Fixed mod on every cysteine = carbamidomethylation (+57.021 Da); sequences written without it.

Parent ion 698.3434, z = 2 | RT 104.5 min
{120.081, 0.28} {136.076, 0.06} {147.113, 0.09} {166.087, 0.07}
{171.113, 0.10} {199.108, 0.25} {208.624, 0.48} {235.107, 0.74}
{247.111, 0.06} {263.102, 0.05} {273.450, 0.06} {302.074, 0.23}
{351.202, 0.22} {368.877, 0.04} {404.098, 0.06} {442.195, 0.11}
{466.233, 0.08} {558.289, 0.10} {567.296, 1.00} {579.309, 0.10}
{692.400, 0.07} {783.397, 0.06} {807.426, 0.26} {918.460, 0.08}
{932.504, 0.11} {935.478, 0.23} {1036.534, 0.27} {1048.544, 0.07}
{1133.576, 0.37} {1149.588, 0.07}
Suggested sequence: DFPTQDILN[Deamidated]GFK
Estimated probability: 99%
Next best: none
Modifications: deamidation on N9
Theoretical neutral mass: 1394.6718 Da
Mass error: +0.3 ppm
Bonds covered: 9 of 11
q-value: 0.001
Protein match: DNA starvation/stationary phase protection protein (BSQ49_00505, A0A3S6QLT5)
What each peak is:
- y1, 147.113
- y3, 351.202
- y4, 466.233
- y5, 579.309
- y6, 692.400
- y7, 807.426
- y8, 935.478
- y9, 1036.534
- y10, 1133.576
- y10^2, 567.296
- b2, 263.102
- y8-NH3, 918.460
- y10-H2O^2, 558.289
- a2, 235.107
- int PT-CO, 171.113
- int PT, 199.108
- int PTQD, 442.195
- imm. F, 120.081

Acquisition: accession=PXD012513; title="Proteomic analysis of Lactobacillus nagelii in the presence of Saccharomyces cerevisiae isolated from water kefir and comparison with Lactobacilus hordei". The sample: organism: Liquorilactobacillus hordei; strain: TMW 1.1822; material: whole culture cells; treatment: none (single culture); time: 10 hour; medium: water kefir medium. Digestion of the proteins employed trypsin. Acquisition details: instrument Q Exactive HF, fragmentation HCD.